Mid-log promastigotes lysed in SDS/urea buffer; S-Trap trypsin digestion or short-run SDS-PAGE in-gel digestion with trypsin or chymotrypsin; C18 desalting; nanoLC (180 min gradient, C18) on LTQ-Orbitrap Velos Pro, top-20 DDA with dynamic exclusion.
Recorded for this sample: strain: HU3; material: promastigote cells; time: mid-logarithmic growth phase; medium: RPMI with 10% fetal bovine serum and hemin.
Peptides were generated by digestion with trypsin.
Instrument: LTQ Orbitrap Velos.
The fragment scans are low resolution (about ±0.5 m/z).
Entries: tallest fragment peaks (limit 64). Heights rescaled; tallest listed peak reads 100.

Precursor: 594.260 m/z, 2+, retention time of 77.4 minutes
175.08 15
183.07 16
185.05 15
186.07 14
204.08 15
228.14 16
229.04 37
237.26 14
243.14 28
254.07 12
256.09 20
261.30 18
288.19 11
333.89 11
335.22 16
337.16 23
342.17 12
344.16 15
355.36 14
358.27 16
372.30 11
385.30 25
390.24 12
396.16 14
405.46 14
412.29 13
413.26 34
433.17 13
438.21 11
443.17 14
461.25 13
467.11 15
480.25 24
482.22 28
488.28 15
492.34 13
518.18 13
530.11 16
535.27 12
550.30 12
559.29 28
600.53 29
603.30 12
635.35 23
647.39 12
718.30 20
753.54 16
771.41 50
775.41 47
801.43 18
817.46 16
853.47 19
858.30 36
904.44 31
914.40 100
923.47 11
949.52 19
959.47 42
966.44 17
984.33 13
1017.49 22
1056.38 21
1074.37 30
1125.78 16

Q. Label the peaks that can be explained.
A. y2 at 204.08; b2 at 229.04; y3 at 335.22; y8^2+ at 480.25; y4 at 482.22; b5-18 at 559.29; y6 at 771.41; b7 at 853.47; y7 at 858.30; y8 at 959.47; b8-18 at 966.44; b8 at 984.33; y9-18 at 1056.38; y9 at 1074.37

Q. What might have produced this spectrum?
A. IDTSC(cam)EFMGK - confident

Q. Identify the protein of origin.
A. Isopentenyl-diphosphate delta-isomerase (Type II), putative (CGC20_14125, A0A3Q8IQB4), residues 58 to 67.

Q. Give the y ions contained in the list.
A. y2, y3, y4, y6, y7, y8 and y9.

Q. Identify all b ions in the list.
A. b2, b7 and b8.